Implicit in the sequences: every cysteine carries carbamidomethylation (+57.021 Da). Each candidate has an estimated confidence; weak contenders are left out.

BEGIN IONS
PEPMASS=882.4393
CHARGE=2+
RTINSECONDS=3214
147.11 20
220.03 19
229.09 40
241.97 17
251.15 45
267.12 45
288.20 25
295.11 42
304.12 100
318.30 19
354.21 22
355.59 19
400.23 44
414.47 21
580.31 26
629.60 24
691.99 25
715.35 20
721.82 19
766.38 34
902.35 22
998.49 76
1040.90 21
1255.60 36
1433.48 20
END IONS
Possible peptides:
* LHTDLWPQGSPEDIR [0.90]
PTMs: none
Share of listed intensity explained: 26%
What each peak is:
* 288.20 = y2
* 998.49 = y9
* 251.15 = b2
* 580.31 = b5
* 766.38 = b6

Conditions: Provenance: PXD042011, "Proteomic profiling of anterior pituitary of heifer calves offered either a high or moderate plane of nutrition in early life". The sample was taken from Bos taurus. The study asks how an enhanced plane of nutrition in early life affects the anterior pituitary proteome of heifer calves. Calves were fed a high or moderate plane of nutrition from 3 to 21 weeks of age. Anterior pituitary tissue was then harvested for label-free proteomics. Sample conditions: material: anterior pituitary; time: 21 weeks of age. Proteolysis: trypsin. The fragmentation method was HCD, and the measurements were made on Q Exactive HF.